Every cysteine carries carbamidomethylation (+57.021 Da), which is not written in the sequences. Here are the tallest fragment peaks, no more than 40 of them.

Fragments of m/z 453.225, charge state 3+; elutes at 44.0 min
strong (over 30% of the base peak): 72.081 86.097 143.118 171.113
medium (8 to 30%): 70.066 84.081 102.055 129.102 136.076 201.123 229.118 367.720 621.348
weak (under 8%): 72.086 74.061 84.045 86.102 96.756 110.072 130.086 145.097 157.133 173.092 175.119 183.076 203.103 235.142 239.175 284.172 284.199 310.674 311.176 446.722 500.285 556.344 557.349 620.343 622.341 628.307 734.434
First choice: VEATTEVTQDHK 90%
Modifications: none; Elemental formula: C56H92N16O23; Theoretical neutral mass: 1356.6521 Da; Share of listed intensity explained: 45%
Fragment matches: 72.08 [immonium V]; 129.10 [y1-18]; 201.12 [a2]; 84.08 [immonium K-17]; 229.12 [b2]; 102.06 [immonium E]; 74.06 [y1^2+]; 284.17 [y2]; 84.05 [immonium E-18]; 110.07 [immonium H]; 628.31 [y5]; 130.09 [y1-17]

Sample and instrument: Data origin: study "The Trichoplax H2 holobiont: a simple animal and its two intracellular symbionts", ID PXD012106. Sample organism: Trichoplax sp. H2. The enzyme used for digestion was trypsin. Measured on Q Exactive (HCD).